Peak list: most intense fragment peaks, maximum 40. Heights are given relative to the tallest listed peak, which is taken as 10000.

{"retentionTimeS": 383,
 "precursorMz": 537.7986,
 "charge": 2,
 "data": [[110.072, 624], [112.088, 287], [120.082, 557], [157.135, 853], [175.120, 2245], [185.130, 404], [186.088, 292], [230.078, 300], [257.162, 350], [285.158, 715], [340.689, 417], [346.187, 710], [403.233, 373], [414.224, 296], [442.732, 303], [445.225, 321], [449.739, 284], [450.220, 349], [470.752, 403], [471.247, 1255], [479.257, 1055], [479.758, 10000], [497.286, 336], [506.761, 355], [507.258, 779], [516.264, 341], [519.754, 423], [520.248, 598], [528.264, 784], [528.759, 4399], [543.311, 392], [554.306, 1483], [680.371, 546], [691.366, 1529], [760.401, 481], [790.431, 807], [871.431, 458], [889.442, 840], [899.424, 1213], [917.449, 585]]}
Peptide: GGAVVHGPQPR 0.99
Formula: C46H75N17O13
Calculated mass: 1073.5730 Da
Precursor error: +8.9 ppm
Bonds covered: 6 of 10
Source protein: Large ribosomal subunit protein uL4 (rplD, A0A4V0YR38)
Measured neutral mass: 1073.583 Da
Order not shown by the fragments: G1-A3, P8-P10
Ions assigned: y1 175.120, y6 691.366, y5 554.306, y7 790.431, b4 285.158, y6++ 346.187, imm. H 110.072, a4 257.162, y4 497.286, b3 186.088, imm. R-NH3 112.088

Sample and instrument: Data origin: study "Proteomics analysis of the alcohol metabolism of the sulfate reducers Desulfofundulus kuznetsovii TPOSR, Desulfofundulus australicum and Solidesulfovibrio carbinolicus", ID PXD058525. Experimental condition: material: cells; genotype: wild type; treatment: electron donor: ethanol; dose: 20 mM; medium: sulfate basal medium with cobalt and vitamin B12; time: mid-exponential phase. Protease for the digest: trypsin. MS2 spectra: HCD, acquired on Orbitrap Exploris 480.